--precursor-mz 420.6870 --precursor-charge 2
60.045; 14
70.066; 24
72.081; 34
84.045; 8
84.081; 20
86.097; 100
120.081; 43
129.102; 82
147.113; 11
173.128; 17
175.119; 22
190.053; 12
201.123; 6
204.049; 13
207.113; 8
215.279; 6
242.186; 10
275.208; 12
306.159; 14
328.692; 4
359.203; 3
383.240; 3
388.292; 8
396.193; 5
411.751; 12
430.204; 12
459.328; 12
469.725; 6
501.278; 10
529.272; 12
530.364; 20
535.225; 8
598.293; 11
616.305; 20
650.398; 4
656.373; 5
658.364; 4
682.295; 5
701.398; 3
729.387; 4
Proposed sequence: ASFNDMR (0.90)
Modifications: none | Calculated monoisotopic mass: 839.3596 Da | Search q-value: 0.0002 | Source protein: Structural maintenance of chromosomes protein 6 (Smc6, Q924W5) | Protein positions: 985-991
Peak annotations: 60.05 [immonium S], 120.08 [immonium F], 175.12 [y1], 306.16 [y2], 535.23 [b5], 682.30 [y5]

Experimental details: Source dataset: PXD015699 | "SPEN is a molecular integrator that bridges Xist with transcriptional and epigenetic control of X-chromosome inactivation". Sample from Mus musculus. Recorded for this sample: material: nuclear extract; extract: GFP-trap immunoprecipitate. The proteins were cleaved with trypsin. Fragment spectra were generated by HCD and measured on Q Exactive HF-X.